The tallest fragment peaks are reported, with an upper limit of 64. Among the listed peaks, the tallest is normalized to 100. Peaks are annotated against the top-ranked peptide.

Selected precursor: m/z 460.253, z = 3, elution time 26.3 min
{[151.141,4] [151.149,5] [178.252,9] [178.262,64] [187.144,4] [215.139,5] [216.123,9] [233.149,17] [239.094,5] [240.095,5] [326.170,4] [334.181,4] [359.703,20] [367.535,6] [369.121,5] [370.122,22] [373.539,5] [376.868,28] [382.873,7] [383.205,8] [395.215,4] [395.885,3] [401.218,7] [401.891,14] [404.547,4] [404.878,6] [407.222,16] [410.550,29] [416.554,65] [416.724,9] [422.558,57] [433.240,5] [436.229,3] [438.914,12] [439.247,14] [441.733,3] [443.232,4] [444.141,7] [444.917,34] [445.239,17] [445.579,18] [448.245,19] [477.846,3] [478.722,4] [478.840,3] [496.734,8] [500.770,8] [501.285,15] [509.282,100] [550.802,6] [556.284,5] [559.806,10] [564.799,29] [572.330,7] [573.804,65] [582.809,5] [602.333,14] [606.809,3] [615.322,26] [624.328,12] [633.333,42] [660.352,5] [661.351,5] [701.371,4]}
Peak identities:
233.149: y2 +TL
661.351: y6
359.703: b5++
416.724: b6++ +N
445.239: b7++ +G
509.282: b8++ +K
573.804: b9++ +E
624.328: b10++ +T
215.139: y2-H2O
443.232: y8-H2O++
572.330: b4-NH3
701.371: b5-NH3
436.229: b7-H2O++
500.770: b8-NH3++
564.799: b9-H2O++
615.322: b10-H2O++
Likeliest peptide: RRYLENGKETL
Est. probability: 0.99
Other possibilities: none in contention
PTMs: none
Chemical formula: C59H99N19O19
Theoretical neutral mass: 1377.7365 Da
Neutral mass: 1377.737 Da
Order not shown by the fragments: R1-E5

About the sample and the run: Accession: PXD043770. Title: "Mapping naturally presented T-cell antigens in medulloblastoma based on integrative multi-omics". Species of origin: Homo sapiens. Sample conditions: material: brain tumor tissue; clinical group: medulloblastoma; extract: HLA class I immunoprecipitation (W6/32). The peptides went into the measurement without being digested by a protease. Fragmentation by CID; spectra measured on Orbitrap Fusion Lumos.